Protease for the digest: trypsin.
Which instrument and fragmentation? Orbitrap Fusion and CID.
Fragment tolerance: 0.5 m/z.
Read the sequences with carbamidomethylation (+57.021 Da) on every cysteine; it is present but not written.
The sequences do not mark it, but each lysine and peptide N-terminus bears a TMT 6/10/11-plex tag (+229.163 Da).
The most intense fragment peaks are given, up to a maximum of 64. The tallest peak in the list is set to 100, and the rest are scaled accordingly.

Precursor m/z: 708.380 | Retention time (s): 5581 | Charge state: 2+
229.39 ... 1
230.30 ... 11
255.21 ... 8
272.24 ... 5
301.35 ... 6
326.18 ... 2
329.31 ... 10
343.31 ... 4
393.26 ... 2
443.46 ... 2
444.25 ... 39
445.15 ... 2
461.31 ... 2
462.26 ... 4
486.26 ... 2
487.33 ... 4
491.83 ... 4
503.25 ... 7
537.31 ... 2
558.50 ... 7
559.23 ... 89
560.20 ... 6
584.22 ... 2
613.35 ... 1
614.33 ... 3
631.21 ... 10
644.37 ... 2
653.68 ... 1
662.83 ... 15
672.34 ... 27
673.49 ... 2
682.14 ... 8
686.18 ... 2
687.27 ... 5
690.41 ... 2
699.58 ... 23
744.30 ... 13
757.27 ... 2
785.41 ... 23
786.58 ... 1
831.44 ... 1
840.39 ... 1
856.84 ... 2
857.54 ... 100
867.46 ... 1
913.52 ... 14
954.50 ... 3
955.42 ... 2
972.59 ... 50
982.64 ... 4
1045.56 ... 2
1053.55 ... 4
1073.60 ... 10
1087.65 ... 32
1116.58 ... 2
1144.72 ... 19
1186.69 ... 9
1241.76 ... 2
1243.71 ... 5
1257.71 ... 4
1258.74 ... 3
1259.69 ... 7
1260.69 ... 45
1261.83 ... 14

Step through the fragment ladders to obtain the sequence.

A neutral mass of 1414.745 Da follows from the precursor at m/z 708.380 with charge 2+.

y ions in order from the C-terminus, measured from water plus a proton (19.018):
y2 272.24: +253.22 = maybe P + R; order not shown
y3 343.31: +71.07 = A
y4 503.25: +159.94 = C(+57.02)
y5 631.21: +127.96 = Q
y6 744.30: +113.09 = L/I
y7 857.54: +113.24 = L/I
y8 972.59: +115.05 = D
y9 1087.65: +115.06 = D
From the final y ion to the full peptide (MH+): 328.10 = V with the terminal +229.16

b ions, from the N-terminus, starting at a proton (1.007):
b1 329.31: +328.30 = V with the terminal +229.16
b2 444.25: +114.94 = D
b3 559.23: +114.98 = D
b4 672.34: +113.11 = L/I
b5 785.41: +113.07 = L/I
b6 913.52: +128.11 = Q
b7 1073.60: +160.08 = C(+57.02)
b8 1144.72: +71.12 = A
b9 1241.76: +97.04 = P
Step from the last b ion to MH+ less water: 155.98 = R

Result: VDDIIQCAPR, 1414.744 Da (calculated). Note that the steps do not separate L from I.

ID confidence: almost certain, 99%
Marked peaks:
ion	m/z
y2-NH3	255.21
y2	272.24
a1	301.35
b1	329.31
y3	343.31
b2	444.25
b2 isotope	445.15
y4-NH3	486.26
y4	503.25
b3	559.23
b3 isotope	560.20
y5-NH3	614.33
y5	631.21
b4	672.34
b4 isotope	673.49
prec-H2O++	699.58
y6	744.30
b5	785.41
b5 isotope	786.58
y7	857.54
b6	913.52
y8-H2O	954.50
y8	972.59
a7	1045.56
b7	1073.60
y9	1087.65
b8	1144.72
b9	1241.76